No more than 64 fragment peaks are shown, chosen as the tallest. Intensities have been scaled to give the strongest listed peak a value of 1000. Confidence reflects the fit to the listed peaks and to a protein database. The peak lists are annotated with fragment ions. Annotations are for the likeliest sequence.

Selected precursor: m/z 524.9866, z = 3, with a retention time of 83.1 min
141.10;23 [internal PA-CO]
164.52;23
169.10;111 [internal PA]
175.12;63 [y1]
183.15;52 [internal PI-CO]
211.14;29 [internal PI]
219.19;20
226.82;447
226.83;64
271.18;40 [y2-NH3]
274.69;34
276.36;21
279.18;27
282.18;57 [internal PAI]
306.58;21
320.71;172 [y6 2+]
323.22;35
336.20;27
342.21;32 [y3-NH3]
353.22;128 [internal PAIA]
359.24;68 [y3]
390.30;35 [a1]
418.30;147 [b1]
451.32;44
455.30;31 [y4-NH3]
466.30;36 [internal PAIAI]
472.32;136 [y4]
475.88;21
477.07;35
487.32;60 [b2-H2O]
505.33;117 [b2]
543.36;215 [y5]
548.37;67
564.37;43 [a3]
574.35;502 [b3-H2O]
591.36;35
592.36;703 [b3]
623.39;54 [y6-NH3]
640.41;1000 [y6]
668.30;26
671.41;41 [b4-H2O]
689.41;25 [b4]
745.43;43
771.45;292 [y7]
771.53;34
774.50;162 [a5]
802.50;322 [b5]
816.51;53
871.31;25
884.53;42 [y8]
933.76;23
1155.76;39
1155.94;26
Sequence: (tmtpro)-LSSPIMPAIAIR
Match probability: 99%
Not ruled out: none found
Modified residues: a TMTpro tag on the N-terminus | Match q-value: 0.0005 | Residues the ladder does not order: A10-I11

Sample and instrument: The proteins had been digested by trypsin. Acquisition was done on Orbitrap Fusion Lumos.